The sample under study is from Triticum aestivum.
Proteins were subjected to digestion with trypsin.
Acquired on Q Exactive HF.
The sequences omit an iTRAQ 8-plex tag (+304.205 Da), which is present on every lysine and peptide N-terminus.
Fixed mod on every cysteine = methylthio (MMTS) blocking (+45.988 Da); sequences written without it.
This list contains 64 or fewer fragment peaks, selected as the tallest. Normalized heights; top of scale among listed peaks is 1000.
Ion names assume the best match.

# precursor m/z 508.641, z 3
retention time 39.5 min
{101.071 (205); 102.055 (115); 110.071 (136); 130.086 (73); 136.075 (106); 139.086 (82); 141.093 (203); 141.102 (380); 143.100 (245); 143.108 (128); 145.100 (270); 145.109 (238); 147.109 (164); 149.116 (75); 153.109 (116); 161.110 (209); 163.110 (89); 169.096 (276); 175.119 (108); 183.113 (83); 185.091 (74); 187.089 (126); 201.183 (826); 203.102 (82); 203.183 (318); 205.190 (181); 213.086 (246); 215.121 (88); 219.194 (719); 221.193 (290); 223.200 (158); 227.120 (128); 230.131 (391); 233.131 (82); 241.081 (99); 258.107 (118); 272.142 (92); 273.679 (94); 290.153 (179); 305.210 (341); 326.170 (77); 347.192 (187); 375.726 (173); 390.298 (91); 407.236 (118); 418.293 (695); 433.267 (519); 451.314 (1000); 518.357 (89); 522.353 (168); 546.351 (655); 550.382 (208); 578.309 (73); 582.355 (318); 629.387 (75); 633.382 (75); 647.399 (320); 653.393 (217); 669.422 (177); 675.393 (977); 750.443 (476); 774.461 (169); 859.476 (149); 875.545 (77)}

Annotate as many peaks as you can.
451.314 y(1) | 675.393 b(3) | 418.293 b(1) | 546.351 b(2) | 750.443 y(4) | 305.210 whole tag | 647.399 a(3) | 582.355 y(2) | 653.393 y(3) | 101.071 imm Q | 375.726 y(4)(2+) | 774.461 b(4) | 102.055 imm E | 390.298 a(1) | 518.357 a(2) | 326.170 int(EVP)

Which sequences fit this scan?
IQEVPAMK (99%)

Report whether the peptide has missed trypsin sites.
No site was missed.